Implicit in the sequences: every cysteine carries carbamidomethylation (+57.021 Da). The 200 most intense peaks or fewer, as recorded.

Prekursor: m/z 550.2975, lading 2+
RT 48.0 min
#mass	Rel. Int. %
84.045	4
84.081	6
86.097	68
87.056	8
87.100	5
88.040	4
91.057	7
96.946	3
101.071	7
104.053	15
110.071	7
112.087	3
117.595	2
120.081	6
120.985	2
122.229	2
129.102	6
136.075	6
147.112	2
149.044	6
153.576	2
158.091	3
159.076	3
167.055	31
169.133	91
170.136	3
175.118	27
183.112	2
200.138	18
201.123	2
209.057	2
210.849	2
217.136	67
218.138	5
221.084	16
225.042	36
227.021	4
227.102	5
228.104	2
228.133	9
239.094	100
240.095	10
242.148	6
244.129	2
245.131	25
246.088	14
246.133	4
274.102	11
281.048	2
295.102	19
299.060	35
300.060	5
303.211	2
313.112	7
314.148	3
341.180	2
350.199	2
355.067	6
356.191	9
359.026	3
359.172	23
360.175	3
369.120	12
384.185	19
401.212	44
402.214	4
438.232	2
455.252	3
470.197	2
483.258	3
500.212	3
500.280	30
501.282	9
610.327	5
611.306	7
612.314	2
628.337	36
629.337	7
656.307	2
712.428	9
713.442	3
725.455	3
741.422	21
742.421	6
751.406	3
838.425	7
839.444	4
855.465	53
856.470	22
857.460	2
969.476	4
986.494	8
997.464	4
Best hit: LMNLQVPER
How sure: high, 99%
PTMs: none; Elemental formula: C47H82N14O14S; Matched intensity: 53%; Organism: Nitrospira moscoviensis
Identified fragments:
- imm E-H2O, 84.045
- imm L/I, 86.097
- imm N, 87.056
- imm L/I 13C, 87.100
- imm Q, 101.071
- imm M, 104.053
- imm R-NH3, 112.087
- y1-NH3, 158.091
- y1, 175.118
- NL-CO internal, 200.138
- a2, 217.136
- a2 13C, 218.138
- PE internal, 227.102
- NL internal, 228.133
- LQ internal, 242.148
- b2, 245.131
- MN internal, 246.088
- b2 13C, 246.133
- NLQ internal, 356.191
- b3, 359.172
- b3 13C, 360.175
- y3-NH3, 384.185
- y3, 401.212
- y3 13C, 402.214
- y4-NH3, 483.258
- y4, 500.280
- y4 13C, 501.282
- y5-H2O, 610.327
- y5-NH3, 611.306
- y5-NH3 13C, 612.314
- y5, 628.337
- y5 13C, 629.337
- y6, 741.422
- y6 13C, 742.421
- y7, 855.465
- y7 13C, 856.470
- y8-NH3, 969.476

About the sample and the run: Sample: Nitrospira moscoviensis. Conditions of this sample: run type: fraction series; strain: M-1; genome: NZ_CP011801.1; material: cells; medium: NOB mineral salts medium with nitrite; setting: membrane bioreactor, steady state; extract: soluble protein fraction, high pH reversed-phase fractionated; fraction: high pH fraction 8. The peptides result from digestion with trypsin. MS instrument: Q Exactive.